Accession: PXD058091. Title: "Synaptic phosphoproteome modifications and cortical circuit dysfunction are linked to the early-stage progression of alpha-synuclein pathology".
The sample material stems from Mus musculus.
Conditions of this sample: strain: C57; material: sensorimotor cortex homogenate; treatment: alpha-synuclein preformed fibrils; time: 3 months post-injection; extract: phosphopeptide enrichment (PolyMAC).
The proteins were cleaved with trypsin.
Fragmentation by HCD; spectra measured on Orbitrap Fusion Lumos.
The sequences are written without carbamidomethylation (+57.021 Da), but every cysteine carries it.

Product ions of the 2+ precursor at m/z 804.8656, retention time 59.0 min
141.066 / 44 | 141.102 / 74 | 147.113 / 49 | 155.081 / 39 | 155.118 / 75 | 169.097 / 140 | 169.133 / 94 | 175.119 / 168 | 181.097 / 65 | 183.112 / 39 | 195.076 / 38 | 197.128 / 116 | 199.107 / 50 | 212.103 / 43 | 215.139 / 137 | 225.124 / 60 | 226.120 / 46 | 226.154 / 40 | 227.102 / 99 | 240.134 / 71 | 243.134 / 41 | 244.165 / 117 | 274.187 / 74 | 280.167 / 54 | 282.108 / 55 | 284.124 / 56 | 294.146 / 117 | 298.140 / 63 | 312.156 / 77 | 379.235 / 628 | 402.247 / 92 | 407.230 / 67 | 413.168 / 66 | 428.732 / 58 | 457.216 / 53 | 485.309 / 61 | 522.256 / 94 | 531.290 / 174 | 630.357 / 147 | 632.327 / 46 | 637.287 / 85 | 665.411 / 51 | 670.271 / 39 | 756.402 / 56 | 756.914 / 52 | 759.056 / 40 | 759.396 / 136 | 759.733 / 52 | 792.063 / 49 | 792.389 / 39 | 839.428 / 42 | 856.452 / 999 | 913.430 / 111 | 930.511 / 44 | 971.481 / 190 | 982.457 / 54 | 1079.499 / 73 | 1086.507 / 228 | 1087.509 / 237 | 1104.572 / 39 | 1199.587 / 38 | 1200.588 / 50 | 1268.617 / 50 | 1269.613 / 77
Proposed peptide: ELS[Phospho]LDDPEVEQVR [99%]
Monoisotopic mass: 1607.7080 Da | Mass error: +5.4 ppm | Explained intensity: 50% | Cleavages seen: 11 of 12 | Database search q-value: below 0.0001 | Observed mass: 1607.717 Da | Residues whose order the peaks leave open: E1-L2
Identified fragments: y1 at 175.119; y2 at 274.187; y3 at 402.247; y4 at 531.290; y5 at 630.357; y6 at 759.396; y7 at 856.452; y7++ at 428.732; y8 at 971.481; y9 at 1086.507; y10 at 1199.587; b2 at 243.134; y7-NH3 at 839.428; y11-H3PO4 at 1268.617; b2-H2O at 225.124; b3-H3PO4 at 312.156; a2 at 215.139; int(PE-CO) at 199.107; int(PE) at 227.102; y9 M+1 at 1087.509; y10 M+1 at 1200.588; y11-H3PO4 M+1 at 1269.613